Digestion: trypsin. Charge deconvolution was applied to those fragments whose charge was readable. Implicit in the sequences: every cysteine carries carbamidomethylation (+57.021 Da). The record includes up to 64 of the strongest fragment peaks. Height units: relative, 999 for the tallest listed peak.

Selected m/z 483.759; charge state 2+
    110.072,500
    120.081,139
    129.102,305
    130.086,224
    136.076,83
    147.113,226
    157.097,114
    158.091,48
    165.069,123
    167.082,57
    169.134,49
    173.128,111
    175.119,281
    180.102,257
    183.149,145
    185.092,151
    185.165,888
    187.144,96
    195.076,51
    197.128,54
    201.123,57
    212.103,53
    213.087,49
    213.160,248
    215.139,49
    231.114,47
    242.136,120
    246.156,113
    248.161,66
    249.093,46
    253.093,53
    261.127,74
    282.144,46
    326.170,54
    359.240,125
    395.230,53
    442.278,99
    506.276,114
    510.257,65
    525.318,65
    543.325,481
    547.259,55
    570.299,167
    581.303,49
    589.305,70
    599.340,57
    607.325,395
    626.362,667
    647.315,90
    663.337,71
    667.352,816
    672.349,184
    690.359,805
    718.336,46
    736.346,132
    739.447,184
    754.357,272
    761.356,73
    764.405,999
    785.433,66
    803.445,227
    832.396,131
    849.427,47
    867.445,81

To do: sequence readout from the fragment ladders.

The precursor appears at m/z 483.759 with charge 2+; its neutral mass is 965.503 Da.

y series, C-terminal end first, starting from the mass of water plus a proton (19.018):
y1 175.119: +156.101 = R
y2 246.156: +71.037 = A
y3 359.240: +113.084 = L/I
y4 506.276: +147.036 = M(+15.99)
y5 607.325: +101.049 = T
y6 754.357: +147.032 = M(+15.99)
y7 867.445: +113.088 = L/I
Mass difference, last y ion to MH+: 99.07 = V

The matched peptide is VLM[Oxidation]TM[Oxidation]IAR, calculated mass 965.504 Da. The steps do not tell L from I, so the letters chosen there are not shown by the ladders.

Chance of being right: 0.99
Peak labels: 158.091 is y1-NH3, 175.119 is y1, 185.165 is a2, 213.160 is b2, 246.156 is y2, 359.240 is y3, 442.278 is y4-CH4SO, 506.276 is y4, 543.325 is y5-CH4SO, 607.325 is y5, 690.359 is y6-CH4SO, 736.346 is y6-H2O, 754.357 is y6, 803.445 is y7-CH4SO, 849.427 is y7-H2O, 867.445 is y7